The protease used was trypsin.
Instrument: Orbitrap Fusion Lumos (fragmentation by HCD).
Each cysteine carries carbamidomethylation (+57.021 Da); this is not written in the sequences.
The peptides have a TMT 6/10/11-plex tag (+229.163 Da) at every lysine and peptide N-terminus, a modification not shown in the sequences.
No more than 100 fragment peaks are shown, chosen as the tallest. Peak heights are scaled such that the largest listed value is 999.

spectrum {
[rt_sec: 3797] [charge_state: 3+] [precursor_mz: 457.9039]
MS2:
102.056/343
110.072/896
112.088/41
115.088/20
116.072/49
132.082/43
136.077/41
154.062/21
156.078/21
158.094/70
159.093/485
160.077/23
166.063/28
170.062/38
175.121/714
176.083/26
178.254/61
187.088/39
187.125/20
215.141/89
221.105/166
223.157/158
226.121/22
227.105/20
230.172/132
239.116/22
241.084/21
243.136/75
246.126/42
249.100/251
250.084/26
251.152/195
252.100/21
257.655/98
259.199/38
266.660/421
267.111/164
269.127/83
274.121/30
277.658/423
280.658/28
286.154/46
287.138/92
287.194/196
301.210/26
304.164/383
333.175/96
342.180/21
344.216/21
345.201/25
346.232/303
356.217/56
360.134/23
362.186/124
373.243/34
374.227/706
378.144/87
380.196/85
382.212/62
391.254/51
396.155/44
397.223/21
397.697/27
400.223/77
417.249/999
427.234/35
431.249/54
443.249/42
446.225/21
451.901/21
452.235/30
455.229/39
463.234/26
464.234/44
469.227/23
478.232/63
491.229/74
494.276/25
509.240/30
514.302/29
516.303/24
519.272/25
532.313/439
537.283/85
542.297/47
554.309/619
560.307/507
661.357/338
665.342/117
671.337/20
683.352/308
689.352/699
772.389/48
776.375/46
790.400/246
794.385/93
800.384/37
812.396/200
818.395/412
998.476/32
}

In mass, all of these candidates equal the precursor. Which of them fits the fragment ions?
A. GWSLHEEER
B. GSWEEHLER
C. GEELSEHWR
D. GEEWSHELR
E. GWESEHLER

Answer: B
Series b and y, matched ions: 5 for A, 15 for B, 2 for C, 7 for D and 11 for E.

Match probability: 99%
Matched peaks:
ion	m/z
y1	175.121
y2	304.164
y3	417.249
y4	554.309
y4^2	277.658
y5	683.352
y5^2	342.180
y6	812.396
y7	998.476
b1	287.194
b2	374.227
b3	560.307
b4	689.352
b5	818.395
b6^2	478.232
y1-17	158.094
y2-18	286.154
y2-17	287.138
y3-17	400.223
y4-17	537.283
y5-18	665.342
y5-18^2	333.175
y6-18	794.385
y6-18^2	397.697
y7-17^2	491.229
b2-18	356.217
b3-18	542.297
b4-18	671.337
b5-18	800.384
b6-18^2	469.227
a1	259.199
a2	346.232
a3	532.313
a4	661.357
a5	790.400
prec-18^3	451.901
int(LE-28)	215.141
int(HL-28)	223.157
int(EH-28)	239.116
int(LE)	243.136
int(SW-28)	246.126
int(EH-18)	249.100
int(HL)	251.152
int(EH)	267.111
int(SW)	274.121
int(EHL-18)	362.186
int(EEH-18)	378.144
int(EHL)	380.196
int(EEH)	396.155
int(EEHL)	509.240
Imm-E	102.056
Imm-H	110.072
Imm-R-17	112.088
Imm-W	159.093
tag ion	230.172
prec-18^3 13C	452.235